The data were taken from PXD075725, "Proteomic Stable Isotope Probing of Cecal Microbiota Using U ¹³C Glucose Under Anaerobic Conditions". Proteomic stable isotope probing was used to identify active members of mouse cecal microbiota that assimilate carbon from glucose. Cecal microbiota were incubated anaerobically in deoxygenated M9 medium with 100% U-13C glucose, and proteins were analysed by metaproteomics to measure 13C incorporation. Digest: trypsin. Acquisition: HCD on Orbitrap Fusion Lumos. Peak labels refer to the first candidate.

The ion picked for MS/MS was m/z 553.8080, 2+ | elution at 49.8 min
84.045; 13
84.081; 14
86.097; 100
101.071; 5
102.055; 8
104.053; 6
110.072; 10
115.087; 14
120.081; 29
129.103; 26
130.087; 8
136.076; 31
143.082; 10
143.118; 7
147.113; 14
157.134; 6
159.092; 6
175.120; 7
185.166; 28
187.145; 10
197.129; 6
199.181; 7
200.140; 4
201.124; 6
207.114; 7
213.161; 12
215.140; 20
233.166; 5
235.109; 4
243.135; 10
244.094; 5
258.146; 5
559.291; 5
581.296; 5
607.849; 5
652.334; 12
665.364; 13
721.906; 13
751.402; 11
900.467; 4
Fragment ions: 147.113 y1, 581.296 y5, 652.334 y6, 751.402 y7, 243.135 b2, 129.103 y1-H2O, 130.087 y1-NH3, 102.055 a1, 215.140 a2, 115.087 int. AA-CO, 143.082 int. AA, 185.166 int. IV-CO, 213.161 int. IV, 84.045 Imm-E-H2O, 84.081 Imm-K-NH3, 86.097 Imm-L/I, 120.081 Imm-F
Match: ELIVAAFTDK - 0.99
Modifications: none | Precursor error: -0.4 ppm | Share of listed intensity explained: 65% | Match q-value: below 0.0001 | Precursor neutral mass: 1105.601 Da